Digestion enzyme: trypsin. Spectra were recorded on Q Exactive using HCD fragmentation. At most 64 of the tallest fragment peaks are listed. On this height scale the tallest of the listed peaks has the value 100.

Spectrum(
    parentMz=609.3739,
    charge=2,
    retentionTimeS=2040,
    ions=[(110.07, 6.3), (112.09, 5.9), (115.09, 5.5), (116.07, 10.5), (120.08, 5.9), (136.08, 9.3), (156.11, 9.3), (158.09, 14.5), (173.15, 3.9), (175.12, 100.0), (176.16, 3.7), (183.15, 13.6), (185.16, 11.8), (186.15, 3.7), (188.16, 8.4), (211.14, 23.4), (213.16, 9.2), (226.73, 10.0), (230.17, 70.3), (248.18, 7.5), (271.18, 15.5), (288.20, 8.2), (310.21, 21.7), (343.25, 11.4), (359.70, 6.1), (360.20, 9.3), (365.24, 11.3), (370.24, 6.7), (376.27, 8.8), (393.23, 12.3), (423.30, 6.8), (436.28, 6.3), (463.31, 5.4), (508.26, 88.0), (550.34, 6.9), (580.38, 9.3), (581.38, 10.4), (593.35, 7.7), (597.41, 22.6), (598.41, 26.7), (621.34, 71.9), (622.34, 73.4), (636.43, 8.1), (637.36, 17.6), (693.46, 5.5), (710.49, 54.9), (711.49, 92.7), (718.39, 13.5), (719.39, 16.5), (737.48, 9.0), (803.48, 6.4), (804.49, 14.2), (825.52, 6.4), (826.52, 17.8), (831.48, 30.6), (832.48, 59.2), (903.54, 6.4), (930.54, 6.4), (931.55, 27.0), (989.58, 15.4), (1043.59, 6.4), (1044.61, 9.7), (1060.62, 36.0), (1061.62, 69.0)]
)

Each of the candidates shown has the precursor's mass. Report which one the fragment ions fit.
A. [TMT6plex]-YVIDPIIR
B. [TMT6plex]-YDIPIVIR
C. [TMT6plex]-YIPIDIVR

Best fit: B
Totals of matched b and y ions: 6 for A, 11 for B and 5 for C.

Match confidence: very strong, 99%
Fragment annotation: 175.12 -> y1 +R, 288.20 -> y2 +I, 597.41 -> y5 +PIV, 710.49 -> y6 +I, 825.52 -> y7 +D, 393.23 -> b1 +[TMT6plex]-Y, 508.26 -> b2 +D, 621.34 -> b3 +I, 718.39 -> b4 +P, 831.48 -> b5 +I, 930.54 -> b6 +V, 158.09 -> y1-NH3, 271.18 -> y2-NH3, 370.24 -> y3-NH3, 580.38 -> y5-NH3, 693.46 -> y6-NH3, 365.24 -> a1, 593.35 -> a3, 803.48 -> a5, 310.21 -> int. PIV, 423.30 -> int. IPIV, 112.09 -> R-NH3 immonium, 136.08 -> Y immonium, 230.17 -> intact tag